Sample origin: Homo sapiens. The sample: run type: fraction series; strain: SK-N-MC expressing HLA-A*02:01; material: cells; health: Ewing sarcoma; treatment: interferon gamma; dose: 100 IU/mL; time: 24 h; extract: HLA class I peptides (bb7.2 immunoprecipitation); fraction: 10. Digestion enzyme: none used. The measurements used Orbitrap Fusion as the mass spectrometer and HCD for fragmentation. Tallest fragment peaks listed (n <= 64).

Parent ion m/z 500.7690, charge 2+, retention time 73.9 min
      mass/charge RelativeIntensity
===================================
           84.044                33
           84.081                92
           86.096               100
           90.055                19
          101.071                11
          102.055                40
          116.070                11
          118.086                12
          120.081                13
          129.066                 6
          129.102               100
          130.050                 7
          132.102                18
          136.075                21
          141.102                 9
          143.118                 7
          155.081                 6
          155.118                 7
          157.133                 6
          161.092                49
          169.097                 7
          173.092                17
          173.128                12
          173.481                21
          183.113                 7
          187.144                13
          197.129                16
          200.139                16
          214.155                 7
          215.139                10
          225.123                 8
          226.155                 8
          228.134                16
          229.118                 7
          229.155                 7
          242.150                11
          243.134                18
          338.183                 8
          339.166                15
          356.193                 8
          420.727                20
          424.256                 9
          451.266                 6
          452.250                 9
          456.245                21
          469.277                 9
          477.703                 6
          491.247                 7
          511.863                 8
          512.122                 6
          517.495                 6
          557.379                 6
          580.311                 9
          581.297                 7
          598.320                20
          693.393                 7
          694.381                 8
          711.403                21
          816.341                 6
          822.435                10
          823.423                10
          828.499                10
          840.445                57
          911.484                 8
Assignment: QLNIELEAA (0.99)
Mods: none
Formula: C43H73N11O16
Mass error: -0.2 ppm
Intensity explained: 45%
Source protein: Nicotinamide phosphoribosyltransferase (NAMPT, P43490)
Position in protein: 481-489
Species: Homo sapiens
Order not shown by the fragments: Q1-L2
Peak assignments:
- E-18 immonium, 84.044
- L/I immonium, 86.096
- y1, 90.055
- a1, 101.071
- E immonium, 102.055
- y2, 161.092
- a2, 214.155
- b2-17, 225.123
- b2, 242.150
- b3-18, 338.183
- b3-17, 339.166
- b3, 356.193
- b4-18, 451.266
- b4-17, 452.250
- b4, 469.277
- b5-18, 580.311
- b5-17, 581.297
- b5, 598.320
- b6-18, 693.393
- b6-17, 694.381
- b6, 711.403
- b7-18, 822.435
- b7-17, 823.423
- b7, 840.445
- b8, 911.484